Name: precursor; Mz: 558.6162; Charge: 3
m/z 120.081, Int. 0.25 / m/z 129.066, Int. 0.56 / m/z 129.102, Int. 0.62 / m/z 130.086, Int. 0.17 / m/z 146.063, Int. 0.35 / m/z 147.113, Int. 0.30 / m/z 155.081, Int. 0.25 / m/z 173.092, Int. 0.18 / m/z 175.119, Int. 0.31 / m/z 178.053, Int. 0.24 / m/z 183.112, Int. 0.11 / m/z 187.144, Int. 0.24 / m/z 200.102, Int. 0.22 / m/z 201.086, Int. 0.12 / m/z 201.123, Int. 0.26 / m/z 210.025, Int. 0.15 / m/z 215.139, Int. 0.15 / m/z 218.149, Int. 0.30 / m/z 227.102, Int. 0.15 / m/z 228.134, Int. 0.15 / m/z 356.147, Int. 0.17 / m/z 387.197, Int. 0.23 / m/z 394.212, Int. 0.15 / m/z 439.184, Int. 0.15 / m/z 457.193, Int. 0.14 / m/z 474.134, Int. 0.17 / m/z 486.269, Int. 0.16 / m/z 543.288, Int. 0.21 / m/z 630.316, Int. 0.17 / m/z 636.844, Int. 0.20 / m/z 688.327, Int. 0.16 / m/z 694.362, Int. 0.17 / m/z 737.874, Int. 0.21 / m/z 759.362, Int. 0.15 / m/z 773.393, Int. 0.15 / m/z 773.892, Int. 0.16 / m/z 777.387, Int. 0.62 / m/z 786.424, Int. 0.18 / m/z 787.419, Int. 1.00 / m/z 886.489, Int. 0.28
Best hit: GAASDGGGSKVPEETLAK
How sure: probable, 90%
Modified residues: none
Formula: C69H116N20O28
Precursor error: -0.0 ppm
Explained intensity: 56%
Protein match: Chaperone protein DnaK (dnaK, A0QQC8)
Taxon: Mycolicibacterium smegmatis
Observed mass: 1672.827 Da
Stretches of unproven order: G1-A2, G6-K10, P12-L16
Assignments: 147.11 is y1, 218.15 is y2, 787.42 is y7, 394.21 is y7(2+), 886.49 is y8, 636.84 is y13(2+), 694.36 is y14(2+), 737.87 is y15(2+), 773.39 is y16(2+), 129.07 is b2, 200.10 is b3, 129.10 is y1-H2O, 130.09 is y1-NH3, 201.12 is y2-NH3, 187.14 is int(TL-CO), 215.14 is int(TL), 227.10 is int(PE), 356.15 is int(PEE), 457.19 is int(PEET), 773.89 is y16(2+) M+1

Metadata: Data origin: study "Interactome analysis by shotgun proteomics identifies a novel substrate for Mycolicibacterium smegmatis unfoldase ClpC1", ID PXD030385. Source species: Mycolicibacterium smegmatis MC2 155. Experimental condition: strain: MC2155; treatment: anti-FLAG co-immunoprecipitation. The enzyme used for digestion was trypsin. Mass spectrometer used: Q Exactive.